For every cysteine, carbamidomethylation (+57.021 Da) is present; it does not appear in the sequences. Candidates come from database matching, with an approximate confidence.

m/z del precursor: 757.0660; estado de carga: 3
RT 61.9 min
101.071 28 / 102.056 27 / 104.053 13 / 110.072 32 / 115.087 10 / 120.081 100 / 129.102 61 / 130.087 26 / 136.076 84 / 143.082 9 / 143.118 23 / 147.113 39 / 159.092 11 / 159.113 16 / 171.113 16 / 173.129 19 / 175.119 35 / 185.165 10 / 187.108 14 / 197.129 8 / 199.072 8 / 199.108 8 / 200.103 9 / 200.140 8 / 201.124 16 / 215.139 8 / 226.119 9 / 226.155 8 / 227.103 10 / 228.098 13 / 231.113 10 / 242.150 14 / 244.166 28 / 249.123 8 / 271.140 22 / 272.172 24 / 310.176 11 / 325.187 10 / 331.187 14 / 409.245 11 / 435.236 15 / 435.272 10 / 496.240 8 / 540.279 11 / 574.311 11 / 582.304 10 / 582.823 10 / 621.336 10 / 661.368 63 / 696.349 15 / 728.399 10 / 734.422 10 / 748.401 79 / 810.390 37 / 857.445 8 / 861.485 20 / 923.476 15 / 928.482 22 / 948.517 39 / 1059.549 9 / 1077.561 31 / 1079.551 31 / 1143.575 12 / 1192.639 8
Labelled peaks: 101.07: Q immonium | 102.06: E immonium | 110.07: H immonium | 120.08: F immonium | 143.12: internal-GL-CO | 171.11: internal-GL | 173.13: internal-LS-CO | 175.12: y(1)+ | 199.11: internal-PE-CO | 201.12: internal-LS | 227.10: internal-PE | 242.15: b(2)+ | 331.19: y(5)++ | 435.27: y(3)+ | 540.28: b(10)++ | 621.34: b(5)+ | 661.37: y(5)+ | 696.35: b(13)-NH3++ | 734.42: b(6)+ | 748.40: y(6)+ | 861.49: y(7)+ | 948.52: y(8)+ | 1059.55: y(9)-H2O+ | 1077.56: y(9)+ | 1079.55: b(10)+ | 1192.64: b(11)+
Assignment: LQELHLSSNGLESLSPEFLR
Conf.: 99%
Also possible: none close
Modifications: none
Monoisotopic mass: 2268.1750 Da
Error: +0.5 ppm
Bonds covered: 11 of 19
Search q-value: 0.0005
Protein match: Leucine-rich alpha-2-glycoprotein (LRG1, P02750)
Location: 94-113
Precursor neutral mass: 2268.176 Da

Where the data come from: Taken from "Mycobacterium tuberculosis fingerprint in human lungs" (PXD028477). Species listed for the study: Homo sapiens and Mycobacterium tuberculosis H37Rv. Experimental condition: material: exhaled breath condensate; extract: total protein, trypsin digest. Digestion was done with trypsin. Note that the instrument was Q Exactive HF-X.